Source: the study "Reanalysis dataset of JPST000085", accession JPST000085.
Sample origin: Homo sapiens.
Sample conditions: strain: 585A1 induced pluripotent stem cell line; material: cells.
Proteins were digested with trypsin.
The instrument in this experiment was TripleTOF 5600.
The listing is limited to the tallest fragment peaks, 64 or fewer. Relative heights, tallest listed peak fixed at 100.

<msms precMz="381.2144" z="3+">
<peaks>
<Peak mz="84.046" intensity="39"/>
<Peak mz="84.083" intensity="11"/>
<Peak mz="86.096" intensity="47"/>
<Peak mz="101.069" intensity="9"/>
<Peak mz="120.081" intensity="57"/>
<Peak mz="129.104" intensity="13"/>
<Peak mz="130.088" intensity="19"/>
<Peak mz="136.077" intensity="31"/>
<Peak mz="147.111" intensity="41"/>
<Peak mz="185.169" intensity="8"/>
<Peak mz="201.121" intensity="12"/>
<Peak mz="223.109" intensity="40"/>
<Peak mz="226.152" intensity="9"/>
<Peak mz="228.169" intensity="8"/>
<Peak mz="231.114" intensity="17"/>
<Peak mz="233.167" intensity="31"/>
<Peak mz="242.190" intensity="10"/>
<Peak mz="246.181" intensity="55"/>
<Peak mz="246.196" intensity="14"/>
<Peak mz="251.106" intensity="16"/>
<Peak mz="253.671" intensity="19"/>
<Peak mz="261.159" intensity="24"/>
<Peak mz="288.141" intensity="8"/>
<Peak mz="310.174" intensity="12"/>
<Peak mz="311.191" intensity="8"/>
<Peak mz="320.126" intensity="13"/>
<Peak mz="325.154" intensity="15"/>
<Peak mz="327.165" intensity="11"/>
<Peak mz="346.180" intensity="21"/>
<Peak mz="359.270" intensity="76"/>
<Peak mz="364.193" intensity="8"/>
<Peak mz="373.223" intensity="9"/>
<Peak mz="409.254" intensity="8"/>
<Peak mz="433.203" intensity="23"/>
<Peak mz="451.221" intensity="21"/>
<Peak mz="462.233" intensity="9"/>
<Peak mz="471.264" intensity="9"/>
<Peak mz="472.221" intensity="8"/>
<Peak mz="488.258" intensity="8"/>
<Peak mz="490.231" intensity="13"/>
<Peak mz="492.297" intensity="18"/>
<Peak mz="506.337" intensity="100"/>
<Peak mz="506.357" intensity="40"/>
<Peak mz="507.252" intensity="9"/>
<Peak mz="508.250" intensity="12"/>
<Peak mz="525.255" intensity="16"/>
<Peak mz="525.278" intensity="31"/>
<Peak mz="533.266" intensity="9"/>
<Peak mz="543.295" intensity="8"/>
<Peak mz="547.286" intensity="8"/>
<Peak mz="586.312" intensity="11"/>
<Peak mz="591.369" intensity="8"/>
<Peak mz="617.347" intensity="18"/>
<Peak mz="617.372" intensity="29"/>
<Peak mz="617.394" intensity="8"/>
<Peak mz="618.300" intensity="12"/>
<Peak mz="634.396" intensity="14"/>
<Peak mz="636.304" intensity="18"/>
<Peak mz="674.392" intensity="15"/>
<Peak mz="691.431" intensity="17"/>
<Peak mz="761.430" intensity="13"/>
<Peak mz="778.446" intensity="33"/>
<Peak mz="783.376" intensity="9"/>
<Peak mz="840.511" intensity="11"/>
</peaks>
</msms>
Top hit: ISYSGQFLVK (0.99)
Modifications: none; Formula: C54H84N12O15; Calculated mass: 1140.6179 Da; Precursor error: +3.0 ppm; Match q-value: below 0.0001; From protein: Insulin-like growth factor 2 mRNA-binding protein 1 (IGF2BP1, Q9NZI8); Location: 27-36; Observed mass: 1140.621 Da; Residues whose order the peaks leave open: I1-S2
Peak labels: y4 at 506.337, y3 at 359.270, imm. F at 120.081, y2 at 246.181, imm. L/I at 86.096, y1 at 147.111, int. SY-CO at 223.109, imm. Q-NH3 at 84.046, y7 at 778.446, int. FL-CO at 233.167, imm. Y at 136.077, y5-NH3 at 617.372, int. FL at 261.159, b4-H2O at 433.203, b4 at 451.221, b3-H2O at 346.180, y1-NH3 at 130.088, y4²⁺ at 253.671, b6 at 636.304, y6 at 691.431, int. SY at 251.106, y6-NH3 at 674.392, y5 at 634.396, b5-H2O at 490.231, y1-H2O at 129.104, y7-NH3 at 761.430, b5 at 508.250, b2 at 201.121, b6-H2O at 618.300, y8²⁺ at 471.264, b7 at 783.376, b3 at 364.193